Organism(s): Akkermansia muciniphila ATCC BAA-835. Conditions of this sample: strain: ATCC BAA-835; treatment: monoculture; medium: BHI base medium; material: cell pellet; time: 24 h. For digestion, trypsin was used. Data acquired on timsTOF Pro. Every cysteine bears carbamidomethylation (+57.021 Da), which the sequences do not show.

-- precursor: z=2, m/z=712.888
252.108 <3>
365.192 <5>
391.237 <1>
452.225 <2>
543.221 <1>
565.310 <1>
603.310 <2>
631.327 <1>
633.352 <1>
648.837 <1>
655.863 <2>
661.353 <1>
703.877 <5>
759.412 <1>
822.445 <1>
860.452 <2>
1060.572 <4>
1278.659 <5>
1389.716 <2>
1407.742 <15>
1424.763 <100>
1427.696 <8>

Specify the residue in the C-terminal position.
Residue: lysine (K).

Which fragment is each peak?
252.11 → b2+
365.19 → b3+
391.24 → y3+
452.23 → b4+
565.31 → b5+
603.31 → y5+
631.33 → b11-NH3++
655.86 → y11++
703.88 → precursor-H2O++
759.41 → y6+
822.45 → b7+
860.45 → y7+
1060.57 → y9+
1278.66 → b11+
1424.76 → precursor+

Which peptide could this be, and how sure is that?
* NHISLTRPDLMK (99%)

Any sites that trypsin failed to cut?
There are none.

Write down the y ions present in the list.
y3, y5, y6, y7, y9 and y11.

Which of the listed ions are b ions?
b2, b3, b4, b5, b7 and b11.

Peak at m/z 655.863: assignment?
At m/z 655.863 the ion is y11++, which denotes the last 11 residues (HISLTRPDLMK), charge 2+.